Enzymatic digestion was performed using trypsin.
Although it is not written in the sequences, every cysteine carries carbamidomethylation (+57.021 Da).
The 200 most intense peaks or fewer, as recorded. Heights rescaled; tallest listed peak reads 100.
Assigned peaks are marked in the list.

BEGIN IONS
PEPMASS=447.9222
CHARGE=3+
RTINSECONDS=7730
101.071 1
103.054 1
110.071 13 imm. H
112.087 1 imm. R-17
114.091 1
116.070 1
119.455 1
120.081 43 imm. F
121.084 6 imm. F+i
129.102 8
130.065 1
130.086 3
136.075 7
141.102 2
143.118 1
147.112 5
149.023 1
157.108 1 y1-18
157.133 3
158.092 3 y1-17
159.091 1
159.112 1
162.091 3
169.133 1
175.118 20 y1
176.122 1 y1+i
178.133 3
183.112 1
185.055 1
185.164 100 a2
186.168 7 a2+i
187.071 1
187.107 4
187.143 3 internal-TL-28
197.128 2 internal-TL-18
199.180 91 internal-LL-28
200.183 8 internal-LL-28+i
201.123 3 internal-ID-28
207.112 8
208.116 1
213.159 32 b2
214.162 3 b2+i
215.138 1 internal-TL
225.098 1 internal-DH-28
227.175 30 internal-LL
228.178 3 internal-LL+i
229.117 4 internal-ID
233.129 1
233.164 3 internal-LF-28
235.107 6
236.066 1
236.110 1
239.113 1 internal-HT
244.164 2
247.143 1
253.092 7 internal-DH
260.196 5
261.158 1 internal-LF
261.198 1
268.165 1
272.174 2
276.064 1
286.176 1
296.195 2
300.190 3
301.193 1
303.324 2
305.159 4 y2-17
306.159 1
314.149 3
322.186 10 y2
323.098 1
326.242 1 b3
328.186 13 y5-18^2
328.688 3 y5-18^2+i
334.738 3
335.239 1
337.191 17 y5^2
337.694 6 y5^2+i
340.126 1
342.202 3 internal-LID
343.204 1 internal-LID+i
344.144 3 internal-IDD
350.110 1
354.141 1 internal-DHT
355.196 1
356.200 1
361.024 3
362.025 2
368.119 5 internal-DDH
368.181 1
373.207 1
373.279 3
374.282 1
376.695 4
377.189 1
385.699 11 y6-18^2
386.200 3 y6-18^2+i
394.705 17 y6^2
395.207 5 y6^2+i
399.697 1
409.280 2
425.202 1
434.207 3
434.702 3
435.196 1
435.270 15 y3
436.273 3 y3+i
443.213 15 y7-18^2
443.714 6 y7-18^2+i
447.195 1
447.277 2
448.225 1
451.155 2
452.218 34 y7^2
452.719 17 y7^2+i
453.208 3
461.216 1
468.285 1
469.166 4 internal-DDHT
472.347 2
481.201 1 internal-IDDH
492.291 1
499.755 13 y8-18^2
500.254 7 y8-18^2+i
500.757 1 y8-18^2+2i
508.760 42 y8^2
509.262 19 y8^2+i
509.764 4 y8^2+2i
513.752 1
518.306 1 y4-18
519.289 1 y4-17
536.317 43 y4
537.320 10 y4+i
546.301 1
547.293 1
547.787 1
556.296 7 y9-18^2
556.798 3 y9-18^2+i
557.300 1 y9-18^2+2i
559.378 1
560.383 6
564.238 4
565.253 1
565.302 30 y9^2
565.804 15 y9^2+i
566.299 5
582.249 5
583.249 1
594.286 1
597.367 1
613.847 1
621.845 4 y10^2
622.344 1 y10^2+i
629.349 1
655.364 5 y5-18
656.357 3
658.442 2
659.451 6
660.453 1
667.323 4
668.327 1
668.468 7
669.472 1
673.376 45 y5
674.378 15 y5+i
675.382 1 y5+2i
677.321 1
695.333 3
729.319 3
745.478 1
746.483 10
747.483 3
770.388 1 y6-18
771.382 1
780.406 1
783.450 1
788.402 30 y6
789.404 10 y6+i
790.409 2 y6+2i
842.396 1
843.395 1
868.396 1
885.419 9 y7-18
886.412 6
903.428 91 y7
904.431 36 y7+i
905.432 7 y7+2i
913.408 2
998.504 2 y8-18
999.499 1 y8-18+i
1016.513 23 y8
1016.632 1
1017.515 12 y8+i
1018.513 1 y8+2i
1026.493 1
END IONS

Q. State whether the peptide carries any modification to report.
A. None to report.

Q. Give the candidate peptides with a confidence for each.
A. VLLIDDHTLFR
Conf.: confident

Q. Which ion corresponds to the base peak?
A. m/z 185.164 represents a2, namely the first 2 residues (VL), charge 1+, minus CO.

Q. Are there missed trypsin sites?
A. No missed cleavages.

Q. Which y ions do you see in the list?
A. y1, y2, y3, y4, y5, y6, y7, y8, y9 and y10.

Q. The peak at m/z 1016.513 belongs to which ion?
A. Peak at m/z 1016.513, assigned y8: the last 8 residues (IDDHTLFR), charge 1+.